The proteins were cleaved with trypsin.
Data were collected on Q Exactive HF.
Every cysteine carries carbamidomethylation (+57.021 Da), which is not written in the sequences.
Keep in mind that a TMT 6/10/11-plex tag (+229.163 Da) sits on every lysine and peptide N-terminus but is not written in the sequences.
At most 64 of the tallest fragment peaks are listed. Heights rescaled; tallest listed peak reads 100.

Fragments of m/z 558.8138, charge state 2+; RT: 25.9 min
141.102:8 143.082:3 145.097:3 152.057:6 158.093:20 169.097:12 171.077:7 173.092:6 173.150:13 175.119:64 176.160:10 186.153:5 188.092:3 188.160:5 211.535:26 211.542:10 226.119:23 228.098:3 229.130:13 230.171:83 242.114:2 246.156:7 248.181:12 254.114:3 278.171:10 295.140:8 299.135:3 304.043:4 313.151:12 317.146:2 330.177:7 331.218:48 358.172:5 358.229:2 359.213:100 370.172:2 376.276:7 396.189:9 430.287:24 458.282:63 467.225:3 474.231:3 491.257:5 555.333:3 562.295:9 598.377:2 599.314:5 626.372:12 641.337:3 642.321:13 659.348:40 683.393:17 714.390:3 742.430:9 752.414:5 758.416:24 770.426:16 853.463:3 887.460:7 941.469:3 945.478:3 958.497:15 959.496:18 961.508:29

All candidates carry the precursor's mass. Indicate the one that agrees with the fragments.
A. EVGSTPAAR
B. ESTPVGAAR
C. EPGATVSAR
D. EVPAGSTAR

D
Matching b and y ions: 7 for A, 4 for B, 4 for C and 13 for D.

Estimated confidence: confident
Fragment ions: internal PA-CO at 141.102 | internal TA-CO at 145.097 | y1-NH3 at 158.093 | internal PA at 169.097 | internal TA at 173.092 | y1 at 175.119 | internal PAG at 226.119 | y2-NH3 at 229.130 | intact tag at 230.171 | y2 at 246.156 | internal PAGS at 313.151 | internal AGST at 317.146 | y7^2+ at 330.177 | a1 at 331.218 | b1 at 359.213 | a2 at 430.287 | b2 at 458.282 | y5-NH3 at 474.231 | y5 at 491.257 | b3 at 555.333 | y6 at 562.295 | a4 at 598.377 | b4 at 626.372 | y7-H2O at 641.337 | y7-NH3 at 642.321 | y7 at 659.348 | b5 at 683.393 | a6 at 742.430 | b6-H2O at 752.414 | y8 at 758.416 | b6 at 770.426 | b7-H2O at 853.463